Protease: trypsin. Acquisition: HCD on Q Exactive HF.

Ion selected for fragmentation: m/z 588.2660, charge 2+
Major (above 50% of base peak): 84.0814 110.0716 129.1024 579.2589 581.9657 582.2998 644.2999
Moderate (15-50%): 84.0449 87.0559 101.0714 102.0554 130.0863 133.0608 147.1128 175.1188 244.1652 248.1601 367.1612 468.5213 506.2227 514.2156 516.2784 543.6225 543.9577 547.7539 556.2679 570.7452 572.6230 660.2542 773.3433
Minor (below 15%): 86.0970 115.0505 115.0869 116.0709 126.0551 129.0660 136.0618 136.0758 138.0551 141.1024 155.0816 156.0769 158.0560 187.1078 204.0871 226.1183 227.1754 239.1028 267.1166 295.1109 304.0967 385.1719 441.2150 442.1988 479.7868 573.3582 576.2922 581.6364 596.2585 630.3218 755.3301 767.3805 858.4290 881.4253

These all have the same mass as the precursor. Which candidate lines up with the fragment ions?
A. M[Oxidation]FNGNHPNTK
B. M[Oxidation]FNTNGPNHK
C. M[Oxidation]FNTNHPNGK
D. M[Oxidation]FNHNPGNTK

D, M[Oxidation]FNHNPGNTK.

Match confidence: firm, 99%
Assigned peaks: 147.1128 = y1 +K; 248.1601 = y2 +T; 516.2784 = y5 +PGN; 630.3218 = y6 +N; 767.3805 = y7 +H; 881.4253 = y8 +N; 441.2150 = y8^2+; 295.1109 = b2 +M[Oxidation]F; 660.2542 = b5 +NHN; 129.1024 = y1-H2O; 130.0863 = y1-NH3; 596.2585 = b5-CH4SO; 267.1166 = a2; 556.2679 = precursor-CH4SO^2+; 579.2589 = precursor-H2O^2+; 84.0814 = immonium K-NH3; 87.0559 = immonium N; 110.0716 = immonium H